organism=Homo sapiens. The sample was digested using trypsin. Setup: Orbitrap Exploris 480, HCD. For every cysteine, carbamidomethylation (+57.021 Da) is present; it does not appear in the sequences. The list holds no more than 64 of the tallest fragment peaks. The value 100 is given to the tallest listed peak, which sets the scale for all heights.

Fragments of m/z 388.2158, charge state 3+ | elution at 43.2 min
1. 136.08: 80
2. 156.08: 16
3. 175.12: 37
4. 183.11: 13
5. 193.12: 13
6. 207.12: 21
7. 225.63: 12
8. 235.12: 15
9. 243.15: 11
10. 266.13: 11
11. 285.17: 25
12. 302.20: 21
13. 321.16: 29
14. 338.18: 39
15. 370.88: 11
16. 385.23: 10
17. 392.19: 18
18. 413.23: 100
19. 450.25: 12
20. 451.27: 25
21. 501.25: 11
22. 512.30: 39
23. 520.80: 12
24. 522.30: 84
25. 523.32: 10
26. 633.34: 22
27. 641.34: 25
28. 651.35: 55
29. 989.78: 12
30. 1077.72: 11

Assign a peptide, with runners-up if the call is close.
RQQVEALYR 0.99

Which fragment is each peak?
175.12  y1 +R
338.18  y2 +Y
451.27  y3 +L
522.30  y4 +A
651.35  y5 +E
285.17  b2 +RQ
413.23  b3 +Q
207.12  b3^2+
512.30  b4 +V
641.34  b5 +E
321.16  y2-NH3
633.34  y5-H2O
385.23  a3
136.08  Y immonium